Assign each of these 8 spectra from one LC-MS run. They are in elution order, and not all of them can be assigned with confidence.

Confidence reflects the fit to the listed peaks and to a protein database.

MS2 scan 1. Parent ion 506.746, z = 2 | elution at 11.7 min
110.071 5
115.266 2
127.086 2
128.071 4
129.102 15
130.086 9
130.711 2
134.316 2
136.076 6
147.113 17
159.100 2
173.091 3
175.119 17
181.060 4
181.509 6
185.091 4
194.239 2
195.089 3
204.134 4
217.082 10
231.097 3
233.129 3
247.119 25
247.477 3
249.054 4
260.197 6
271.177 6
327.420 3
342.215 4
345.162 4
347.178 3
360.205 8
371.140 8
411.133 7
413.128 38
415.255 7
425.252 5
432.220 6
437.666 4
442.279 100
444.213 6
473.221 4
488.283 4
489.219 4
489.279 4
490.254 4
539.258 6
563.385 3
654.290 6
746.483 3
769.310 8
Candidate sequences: unassigned

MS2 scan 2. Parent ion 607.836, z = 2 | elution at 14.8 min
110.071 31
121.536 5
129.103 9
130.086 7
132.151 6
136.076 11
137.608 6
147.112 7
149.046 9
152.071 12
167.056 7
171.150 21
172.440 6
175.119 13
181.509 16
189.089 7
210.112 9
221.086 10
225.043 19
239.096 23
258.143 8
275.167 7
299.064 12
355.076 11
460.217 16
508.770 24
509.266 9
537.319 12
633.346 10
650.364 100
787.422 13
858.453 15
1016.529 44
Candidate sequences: none found

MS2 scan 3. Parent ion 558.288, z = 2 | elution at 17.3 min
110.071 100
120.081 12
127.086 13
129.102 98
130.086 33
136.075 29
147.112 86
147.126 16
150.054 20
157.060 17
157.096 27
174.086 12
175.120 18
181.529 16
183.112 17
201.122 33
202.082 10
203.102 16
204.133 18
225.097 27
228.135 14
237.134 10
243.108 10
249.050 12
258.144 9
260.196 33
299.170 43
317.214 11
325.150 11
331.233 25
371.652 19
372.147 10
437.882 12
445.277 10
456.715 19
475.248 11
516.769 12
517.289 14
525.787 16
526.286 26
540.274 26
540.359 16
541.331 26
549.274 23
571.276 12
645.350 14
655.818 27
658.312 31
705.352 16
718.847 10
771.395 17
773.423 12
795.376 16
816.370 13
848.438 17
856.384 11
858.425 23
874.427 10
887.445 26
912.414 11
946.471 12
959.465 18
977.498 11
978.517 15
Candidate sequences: no peptide assigned

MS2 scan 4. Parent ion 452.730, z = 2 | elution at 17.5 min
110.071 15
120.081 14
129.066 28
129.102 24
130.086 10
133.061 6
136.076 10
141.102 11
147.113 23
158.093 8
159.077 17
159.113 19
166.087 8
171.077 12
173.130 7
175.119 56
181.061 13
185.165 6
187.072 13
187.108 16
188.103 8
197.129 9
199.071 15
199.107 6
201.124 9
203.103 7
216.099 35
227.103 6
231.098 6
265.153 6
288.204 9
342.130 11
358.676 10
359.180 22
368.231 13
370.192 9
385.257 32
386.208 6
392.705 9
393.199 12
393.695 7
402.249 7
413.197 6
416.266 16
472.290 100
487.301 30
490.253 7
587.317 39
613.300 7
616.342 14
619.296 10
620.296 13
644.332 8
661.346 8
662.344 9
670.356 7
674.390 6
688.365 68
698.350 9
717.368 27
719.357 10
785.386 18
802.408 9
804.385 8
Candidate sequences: no reliable match

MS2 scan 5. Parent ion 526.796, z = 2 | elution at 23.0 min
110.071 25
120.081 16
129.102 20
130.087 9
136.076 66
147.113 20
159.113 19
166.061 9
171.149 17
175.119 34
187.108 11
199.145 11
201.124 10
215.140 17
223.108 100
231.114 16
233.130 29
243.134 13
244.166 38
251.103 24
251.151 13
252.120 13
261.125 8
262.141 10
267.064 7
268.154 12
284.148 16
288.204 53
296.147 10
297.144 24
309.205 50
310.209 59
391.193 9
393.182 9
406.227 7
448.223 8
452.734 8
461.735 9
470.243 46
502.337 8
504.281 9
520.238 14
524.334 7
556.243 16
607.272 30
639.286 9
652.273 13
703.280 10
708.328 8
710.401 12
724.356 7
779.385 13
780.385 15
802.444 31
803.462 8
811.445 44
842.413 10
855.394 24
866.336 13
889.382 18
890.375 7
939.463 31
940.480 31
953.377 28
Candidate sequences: no peptide assigned

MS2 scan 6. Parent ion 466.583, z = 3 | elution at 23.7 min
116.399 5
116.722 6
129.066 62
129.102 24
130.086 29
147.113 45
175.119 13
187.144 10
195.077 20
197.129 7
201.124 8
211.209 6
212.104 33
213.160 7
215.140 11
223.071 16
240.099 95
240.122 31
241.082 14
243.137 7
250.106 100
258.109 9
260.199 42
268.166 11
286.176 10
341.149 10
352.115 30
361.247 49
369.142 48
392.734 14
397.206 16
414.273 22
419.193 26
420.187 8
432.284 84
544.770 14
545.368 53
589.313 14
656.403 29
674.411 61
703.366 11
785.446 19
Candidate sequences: unknown

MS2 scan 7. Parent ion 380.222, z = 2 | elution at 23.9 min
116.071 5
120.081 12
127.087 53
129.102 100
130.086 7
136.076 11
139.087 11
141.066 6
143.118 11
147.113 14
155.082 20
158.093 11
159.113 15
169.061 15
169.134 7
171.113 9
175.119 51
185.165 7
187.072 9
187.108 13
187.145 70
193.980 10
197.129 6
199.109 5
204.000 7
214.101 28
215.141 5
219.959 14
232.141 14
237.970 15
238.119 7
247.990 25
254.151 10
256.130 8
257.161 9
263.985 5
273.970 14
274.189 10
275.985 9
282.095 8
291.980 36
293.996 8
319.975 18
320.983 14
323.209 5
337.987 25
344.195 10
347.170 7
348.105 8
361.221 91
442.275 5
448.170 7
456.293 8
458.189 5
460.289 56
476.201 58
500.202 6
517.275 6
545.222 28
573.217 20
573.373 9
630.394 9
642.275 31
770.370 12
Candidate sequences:
1) EGLVSVR 95%
Matched intensity: 25%
From protein: Staphylococcal nuclease domain-containing protein 1 (Tudor-SN, Q9W0S7)
Protein's organism: Drosophila melanogaster
Residues whose order the peaks leave open: none
Fragment ions: y(1)-NH3 = 158.093, b(2)-H2O = 169.061, y(1) = 175.119, b(2) = 187.072, y(2)-NH3 = 257.161, y(2) = 274.189, y(3)-NH3 = 344.195, y(3) = 361.221, y(4)-H2O = 442.275, y(4) = 460.289, y(5) = 573.373, y(6) = 630.394

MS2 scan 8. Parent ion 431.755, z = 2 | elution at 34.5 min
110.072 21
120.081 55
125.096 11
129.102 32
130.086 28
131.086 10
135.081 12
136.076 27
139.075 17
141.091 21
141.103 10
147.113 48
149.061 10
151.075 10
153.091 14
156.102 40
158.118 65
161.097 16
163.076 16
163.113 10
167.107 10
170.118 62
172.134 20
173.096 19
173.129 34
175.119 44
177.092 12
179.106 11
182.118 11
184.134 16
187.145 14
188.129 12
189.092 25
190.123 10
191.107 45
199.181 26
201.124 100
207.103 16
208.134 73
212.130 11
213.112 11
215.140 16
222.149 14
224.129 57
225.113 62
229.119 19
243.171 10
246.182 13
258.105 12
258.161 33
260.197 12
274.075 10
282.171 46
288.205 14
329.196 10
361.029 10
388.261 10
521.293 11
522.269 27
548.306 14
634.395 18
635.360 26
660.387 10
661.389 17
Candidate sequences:
1) DIFVGALK 50%
Fragment ions: immonium F = 120.081, y(1)-H2O = 129.102, y(1)-NH3 = 130.086, y(1) = 147.113, a(2) = 201.124, b(2) = 229.119, y(2)-NH3 = 243.171, y(2) = 260.197, y(4) = 388.261, y(6) = 634.395

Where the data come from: Sample origin: Drosophila melanogaster. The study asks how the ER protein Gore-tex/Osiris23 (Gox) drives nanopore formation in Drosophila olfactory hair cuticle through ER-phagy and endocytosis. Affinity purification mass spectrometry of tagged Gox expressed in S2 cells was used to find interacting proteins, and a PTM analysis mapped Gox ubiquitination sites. Sample details: strain: Schneider 2 (S2) cells; material: cultured cells; medium: Sf-900II serum-free medium. Digestion protease: trypsin.